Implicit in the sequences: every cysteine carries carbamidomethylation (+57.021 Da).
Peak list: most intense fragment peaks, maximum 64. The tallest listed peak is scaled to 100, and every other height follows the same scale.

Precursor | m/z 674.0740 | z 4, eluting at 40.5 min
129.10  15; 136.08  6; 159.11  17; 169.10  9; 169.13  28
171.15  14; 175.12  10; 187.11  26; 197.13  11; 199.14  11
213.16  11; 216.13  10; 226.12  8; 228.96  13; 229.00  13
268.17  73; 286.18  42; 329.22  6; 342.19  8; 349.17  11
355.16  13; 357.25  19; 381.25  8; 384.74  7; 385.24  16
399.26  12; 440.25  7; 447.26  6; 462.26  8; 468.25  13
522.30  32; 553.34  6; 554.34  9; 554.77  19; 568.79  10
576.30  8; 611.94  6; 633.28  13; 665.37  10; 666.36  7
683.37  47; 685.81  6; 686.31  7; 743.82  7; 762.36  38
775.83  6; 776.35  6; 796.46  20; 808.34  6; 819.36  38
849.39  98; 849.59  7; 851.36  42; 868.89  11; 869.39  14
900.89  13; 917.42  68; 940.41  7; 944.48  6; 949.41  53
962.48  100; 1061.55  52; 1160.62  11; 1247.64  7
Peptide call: SKLPQEIPVSEDM(+15.99)DERDADIAYR (confidence 99%)
Mods: oxidation on M13
Error: +0.7 ppm
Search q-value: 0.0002
Precursor neutral mass: 2692.267 Da
Identified fragments:
- imm. Y, 136.08
- internal VS-CO, 159.11
- internal VS-H2O, 169.10
- internal PV-CO, 169.13
- y1+, 175.12
- internal VS, 187.11
- internal PV, 197.13
- b2+, 216.13
- internal PQ, 226.12
- b3+, 329.22
- b6++, 342.19
- internal PQE, 355.16
- b8++, 447.26
- internal LPQE, 468.25
- y4+, 522.30
- b5+, 554.34
- y9++, 554.77
- y16+++, 633.28
- b6-H2O+, 665.37
- b6-NH3+, 666.36
- b6+, 683.37
- y11++, 685.81
- y11++ 13C, 686.31
- b20+++, 762.36
- b7+, 796.46
- y14-CH4SO++, 819.36
- b15-NH3++, 849.39
- y14++, 851.36
- y15-CH4SO++, 868.89
- y15-CH4SO++ 13C, 869.39
- y15++, 900.89
- y16-CH4SO++, 917.42
- y16-H2O++, 940.41
- y16++, 949.41
- y8-NH3+, 962.48

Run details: Conditions of this sample: organism: Metallosphaera javensis; material: whole cells; treatment: none (host monoculture). Proteolysis was carried out with trypsin. Acquisition: HCD on Orbitrap Exploris 480.